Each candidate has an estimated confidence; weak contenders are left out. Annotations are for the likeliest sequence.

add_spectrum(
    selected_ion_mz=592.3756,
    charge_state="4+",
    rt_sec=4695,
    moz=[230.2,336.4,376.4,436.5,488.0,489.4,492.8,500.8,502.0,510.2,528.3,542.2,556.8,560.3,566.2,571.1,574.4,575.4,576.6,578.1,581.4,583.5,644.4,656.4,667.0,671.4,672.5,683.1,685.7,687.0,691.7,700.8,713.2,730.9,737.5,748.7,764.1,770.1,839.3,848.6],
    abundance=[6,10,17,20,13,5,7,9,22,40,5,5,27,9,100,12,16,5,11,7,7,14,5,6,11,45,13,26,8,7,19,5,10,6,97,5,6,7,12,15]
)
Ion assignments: {"376.4": "y1 +K[TMT6plex]", "574.4": "y3 +PT", "671.4": "y4 +P", "336.4": "y4 2+", "683.1": "y9 2+", "748.7": "y10 2+ +M", "436.5": "b4 2+", "502.0": "b5 2+ +M", "510.2": "b8 3+ +PAK[TMT6plex]", "848.6": "b10 2+ +PA", "566.2": "b10 3+", "575.4": "y3 isotope", "672.5": "y4 isotope"}
Best hit: [TMT6plex]-AK[TMT6plex]VNMPAK[TMT6plex]PAPPTK[TMT6plex], 99%
Backbone bonds with an ion: 6 of 13; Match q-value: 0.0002; Neutral mass: 2365.473 Da

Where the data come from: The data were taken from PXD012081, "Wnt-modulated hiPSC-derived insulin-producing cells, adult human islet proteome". The specimen is from Homo sapiens. Sample conditions: run type: fraction series; material: hiPSC-derived pancreatic endocrine cells and adult pancreatic islets (mixed in TMT pool); extract: basic pH reversed-phase peptide fraction. The peptides come from proteins digested with trypsin. Fragmentation was carried out by CID, with Orbitrap Fusion as the instrument. Expect fragment mass errors of up to 0.5 m/z.